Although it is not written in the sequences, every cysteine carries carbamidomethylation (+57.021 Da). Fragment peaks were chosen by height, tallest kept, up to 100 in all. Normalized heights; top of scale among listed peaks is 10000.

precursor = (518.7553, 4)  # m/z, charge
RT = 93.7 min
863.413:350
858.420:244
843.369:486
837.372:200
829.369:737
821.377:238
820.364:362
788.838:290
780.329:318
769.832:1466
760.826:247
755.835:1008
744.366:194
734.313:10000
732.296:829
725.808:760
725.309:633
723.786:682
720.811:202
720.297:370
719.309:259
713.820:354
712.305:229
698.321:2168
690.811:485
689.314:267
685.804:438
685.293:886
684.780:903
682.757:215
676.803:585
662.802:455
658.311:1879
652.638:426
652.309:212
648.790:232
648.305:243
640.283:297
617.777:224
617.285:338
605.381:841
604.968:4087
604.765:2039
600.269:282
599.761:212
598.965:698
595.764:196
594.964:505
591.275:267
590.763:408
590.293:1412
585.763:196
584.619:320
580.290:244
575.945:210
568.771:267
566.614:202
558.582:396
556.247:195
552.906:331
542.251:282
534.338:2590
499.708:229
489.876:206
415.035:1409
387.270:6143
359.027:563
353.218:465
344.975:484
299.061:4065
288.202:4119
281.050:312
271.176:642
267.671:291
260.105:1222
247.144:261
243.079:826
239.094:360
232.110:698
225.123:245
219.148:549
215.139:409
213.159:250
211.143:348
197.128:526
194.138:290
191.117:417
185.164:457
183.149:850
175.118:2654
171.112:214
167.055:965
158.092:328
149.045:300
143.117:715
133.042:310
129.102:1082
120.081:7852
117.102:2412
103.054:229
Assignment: VCPTQIFNLSPGDAFVIR, carrying a calcium ion in place of two protons (+37.947 Da) at an undetermined site (0.40)
Observed mass: 2070.992 Da
Peaks accounted for:
m/z 175.118: y1
m/z 288.202: y2
m/z 387.270: y3
m/z 194.138: y3(2+)
m/z 534.338: y4
m/z 267.671: y4(2+)
m/z 858.420: y15(2+)
m/z 260.105: b2
m/z 158.092: y1-NH3
m/z 271.176: y2-NH3
m/z 232.110: a2
m/z 120.081: imm F
m/z 133.042: imm C(cam)

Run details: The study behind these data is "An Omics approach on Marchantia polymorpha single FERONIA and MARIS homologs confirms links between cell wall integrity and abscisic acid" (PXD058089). Sample origin: Marchantia polymorpha. The sample: run type: fraction series; material: thallus with rhizoids; pooled conditions: Tak-1, Tak-2, Mpfer-1, Mpmri-1; extract: strong cation exchange fractionation; fraction: SCX fraction 8. The proteins were cleaved with trypsin. Instrument and fragmentation method: Q Exactive Plus, HCD.